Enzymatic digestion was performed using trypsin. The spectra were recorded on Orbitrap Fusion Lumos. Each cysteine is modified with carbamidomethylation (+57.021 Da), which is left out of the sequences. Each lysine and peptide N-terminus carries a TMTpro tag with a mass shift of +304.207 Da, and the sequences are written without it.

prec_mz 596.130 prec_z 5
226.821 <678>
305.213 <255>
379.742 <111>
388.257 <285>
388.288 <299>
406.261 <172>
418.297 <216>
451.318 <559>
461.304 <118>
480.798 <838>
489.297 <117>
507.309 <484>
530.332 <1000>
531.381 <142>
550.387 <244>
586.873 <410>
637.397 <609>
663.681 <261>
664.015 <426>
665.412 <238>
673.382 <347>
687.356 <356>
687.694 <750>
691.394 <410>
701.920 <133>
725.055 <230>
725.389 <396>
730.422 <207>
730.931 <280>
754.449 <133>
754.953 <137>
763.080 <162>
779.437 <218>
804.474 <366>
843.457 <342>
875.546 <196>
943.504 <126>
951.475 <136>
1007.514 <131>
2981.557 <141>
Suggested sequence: TTPSIIAYTQDGETLVGQPAKR plus a sodium ion in place of a proton (+21.982 Da), site not determined
Estimated probability: 0.90
Precursor neutral mass: 2975.614 Da
Fragment matches: 226.821 (y3+++), 305.213 (tag ion), 379.742 (y4-NH3++), 388.257 (y4++), 406.261 (b1+), 480.798 (y6++), 489.297 (b2-H2O+), 507.309 (b2+), 530.332 (y7++), 586.873 (y8++), 637.397 (y9++), 663.681 (y15+++), 664.015 (y15+++ iso1), 673.382 (b4-H2O+), 687.356 (y16+++), 687.694 (y16+++ iso1), 691.394 (b4+), 701.920 (y10++), 725.055 (y17+++), 725.389 (y17+++ iso1), 804.474 (b5+)